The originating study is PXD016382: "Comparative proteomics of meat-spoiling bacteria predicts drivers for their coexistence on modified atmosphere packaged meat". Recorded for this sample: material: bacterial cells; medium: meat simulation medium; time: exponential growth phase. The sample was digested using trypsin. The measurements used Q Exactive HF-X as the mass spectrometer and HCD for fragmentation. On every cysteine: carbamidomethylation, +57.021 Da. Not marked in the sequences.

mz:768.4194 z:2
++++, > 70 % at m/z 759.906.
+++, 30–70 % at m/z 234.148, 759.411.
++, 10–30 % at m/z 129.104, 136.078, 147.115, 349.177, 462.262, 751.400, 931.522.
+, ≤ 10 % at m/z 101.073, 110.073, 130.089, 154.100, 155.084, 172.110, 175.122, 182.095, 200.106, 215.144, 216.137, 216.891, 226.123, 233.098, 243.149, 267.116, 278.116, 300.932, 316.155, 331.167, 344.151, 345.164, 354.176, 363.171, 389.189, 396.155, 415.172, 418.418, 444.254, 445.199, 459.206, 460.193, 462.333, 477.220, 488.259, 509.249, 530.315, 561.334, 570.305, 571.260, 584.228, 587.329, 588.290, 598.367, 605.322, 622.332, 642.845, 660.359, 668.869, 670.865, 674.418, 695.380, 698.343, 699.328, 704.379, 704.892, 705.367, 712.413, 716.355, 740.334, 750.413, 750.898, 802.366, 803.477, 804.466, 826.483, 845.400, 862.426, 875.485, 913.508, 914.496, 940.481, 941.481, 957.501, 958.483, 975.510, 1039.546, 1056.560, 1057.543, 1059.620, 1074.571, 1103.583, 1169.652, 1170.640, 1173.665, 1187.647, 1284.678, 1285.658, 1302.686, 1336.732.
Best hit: QAYNKQELVLDSK (prob. 0.99)
Elemental formula: C67H110N18O23 | Intensity explained: 75% | Bond coverage: 10 of 12 | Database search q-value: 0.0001 | Source protein: UDP-N-acetylglucosamine 4-epimerase (CKN69_01945, A0A2R7ZYY4) | Protein positions: 174-186 | Taxon: Carnobacterium divergens
Explained peaks: 101.07: a1; 129.10: y1-H2O; 130.09: y1-NH3; 136.08: immonium Y; 147.12: y1; 172.11: a2; 182.10: b2-H2O; 200.11: b2; 216.14: y2-H2O; 234.15: y2; 243.15: int(NK); 278.12: int(YN); 316.16: int(LDS); 331.17: y3-H2O; 345.16: b3-H2O; 349.18: y3; 363.17: b3; 444.25: y4-H2O; 459.21: b4-H2O; 460.19: b4-NH3; 462.26: y4; 477.22: b4; 488.26: b8++; 530.32: y9++; 561.33: y5; 588.29: b5-NH3; 642.85: b11-H2O++; 660.36: y11-NH3++; 668.87: y11++; 674.42: y6; 695.38: y12-H2O++; 759.41: precursor-H2O++; 759.91: precursor-NH3++; 913.51: y8-H2O; 914.50: y8-NH3; 931.52: y8; 958.48: b8-NH3; 975.51: b8; 1056.56: b9-H2O; 1057.54: b9-NH3; 1059.62: y9; 1074.57: b9; 1169.65: b10-H2O; 1170.64: b10-NH3; 1173.67: y10; 1284.68: b11-H2O; 1285.66: b11-NH3; 1302.69: b11; 1336.73: y11